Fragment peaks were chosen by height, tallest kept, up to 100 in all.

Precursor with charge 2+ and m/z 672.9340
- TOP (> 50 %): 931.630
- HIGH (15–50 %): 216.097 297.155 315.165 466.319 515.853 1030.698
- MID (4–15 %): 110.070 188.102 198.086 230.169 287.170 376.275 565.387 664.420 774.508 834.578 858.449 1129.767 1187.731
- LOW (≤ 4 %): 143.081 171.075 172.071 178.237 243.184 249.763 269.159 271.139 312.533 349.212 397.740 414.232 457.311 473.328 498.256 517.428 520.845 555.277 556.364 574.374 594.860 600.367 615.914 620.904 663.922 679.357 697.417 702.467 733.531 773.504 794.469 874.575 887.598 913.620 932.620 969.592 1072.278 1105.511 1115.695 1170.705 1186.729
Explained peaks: y(1) +K(+229.16) = 376.275 | y(2) +K(+229.16) = 733.531 | y(3) +T = 834.578 | y(4) +P = 931.630 | y(4)^2 = 466.319 | y(5) +V = 1030.698 | y(5)^2 = 515.853 | y(6) +V = 1129.767 | y(6)^2 = 565.387 | y(7)^2 +T = 615.914 | b(2) +NT = 216.097 | b(3) +V = 315.165 | b(4) +V = 414.232 | b(7) +PTK(+229.16) = 969.592 | y(4)-H2O = 913.620 | y(4)-H2O^2 = 457.311 | b(2)-H2O = 198.086 | b(3)-H2O = 297.155 | a(2) = 188.102 | a(3) = 287.170 | precursor-H2O^2 = 663.922 | precursor-NH3^2 = 664.420 | int(PTK(+229.16)) = 556.364 | whole tag = 230.169
Likeliest peptide: NTVVPTK(+229.16)K(+229.16)
Probability correct: 99%
PTMs: a TMT 6/10/11-plex tag on K7 and a TMT 6/10/11-plex tag on K8
Molecular formula: C55[13C]8H111N13[15N]2O16
Matched intensity: 79%
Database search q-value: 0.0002
Neutral mass: 1343.853 Da
Order not fixed by the main ion series: none

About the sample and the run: The biological material was derived from Felis catus. The peptides come from proteins digested with trypsin. MS used: Orbitrap Fusion Lumos.